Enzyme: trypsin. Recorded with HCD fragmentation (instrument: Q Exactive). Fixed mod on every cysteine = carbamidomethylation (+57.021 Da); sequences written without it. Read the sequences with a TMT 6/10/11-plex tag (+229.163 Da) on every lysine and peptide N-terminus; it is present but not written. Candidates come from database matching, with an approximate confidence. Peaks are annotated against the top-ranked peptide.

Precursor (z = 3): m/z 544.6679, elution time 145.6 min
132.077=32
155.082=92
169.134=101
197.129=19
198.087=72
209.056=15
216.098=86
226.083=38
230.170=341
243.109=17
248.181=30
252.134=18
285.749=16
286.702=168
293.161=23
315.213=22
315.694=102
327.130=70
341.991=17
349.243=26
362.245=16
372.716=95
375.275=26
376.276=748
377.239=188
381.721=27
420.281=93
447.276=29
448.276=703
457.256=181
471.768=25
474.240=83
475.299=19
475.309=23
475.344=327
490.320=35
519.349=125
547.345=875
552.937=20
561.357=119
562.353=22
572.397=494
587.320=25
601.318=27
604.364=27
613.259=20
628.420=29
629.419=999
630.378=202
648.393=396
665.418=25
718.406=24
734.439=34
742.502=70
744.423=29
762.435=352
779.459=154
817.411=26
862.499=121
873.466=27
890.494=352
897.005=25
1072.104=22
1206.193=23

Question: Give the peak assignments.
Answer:
629.419	y4
547.345	b3
376.276	y1
448.276	b2
572.397	y3
648.393	b4
890.494	b6
762.435	b5
230.170	cleaved tag
475.344	y2
630.378	b4-H2O
377.239	b1
286.702	y3^2
519.349	a3
862.499	a6
169.134	int PV-CO
420.281	a2
155.082	int GP
216.098	int TN
198.087	int TN-H2O
742.502	y5
734.439	a5
744.423	b5-H2O
873.466	b6-NH3
349.243	a1
315.213	y4^2
197.129	int PV
243.109	int NQ

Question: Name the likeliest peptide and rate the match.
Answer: FAVTNQIGPVK (99%)